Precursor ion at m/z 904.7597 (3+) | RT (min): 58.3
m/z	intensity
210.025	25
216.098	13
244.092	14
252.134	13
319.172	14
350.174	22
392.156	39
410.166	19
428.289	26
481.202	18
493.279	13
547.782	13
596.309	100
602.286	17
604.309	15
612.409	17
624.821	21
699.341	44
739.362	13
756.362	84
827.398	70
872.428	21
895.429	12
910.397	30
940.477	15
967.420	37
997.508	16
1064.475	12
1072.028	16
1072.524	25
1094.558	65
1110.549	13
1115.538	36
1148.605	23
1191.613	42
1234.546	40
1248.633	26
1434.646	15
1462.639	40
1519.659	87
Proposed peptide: Q[+0.9840]GPSGASGERGPPGPMGPPGLAGPPGESGR
Chance of being right: 55%
Next best: QGPSGASGERGPPGPMGPPGLAGPPGESGR at M+1, probability 30%
Organism: Homo sapiens
Marked peaks, assuming the first:
210.025	25	?
216.098	13	y4-NH3++
244.092	14	?
252.134	13	internal GPP
319.172	14	y3
350.174	22	y7++
392.156	39	?
410.166	19	b5-H2O
428.289	26	?
481.202	18	b6-H2O
493.279	13	internal PPGLAG
547.782	13	y12++
596.309	100	y13++
602.286	17	y6
604.309	15	?
612.409	17	?
624.821	21	y14++
699.341	44	y7
739.362	13	?
756.362	84	y8
827.398	70	y9
872.428	21	?
895.429	12	?
910.397	30	b10-H2O
940.477	15	y10
967.420	37	b11-H2O
997.508	16	y11
1064.475	12	b12-H2O
1072.028	16	?
1072.524	25	?
1094.558	65	y12
1110.549	13	?
1115.538	36	?
1148.605	23	?
1191.613	42	y13
1234.546	40	?
1248.633	26	y14
1434.646	15	?
1462.639	40	?
1519.659	87	?

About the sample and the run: The analysed material came from Homo sapiens. Sample details: material: lung tissue; clinical group: adjacent non-malignant lung tissue; method: nanoLC-MS/MS, Q Exactive Plus, data-dependent, label-free. Proteins were digested with trypsin. Fragmentation was carried out by HCD.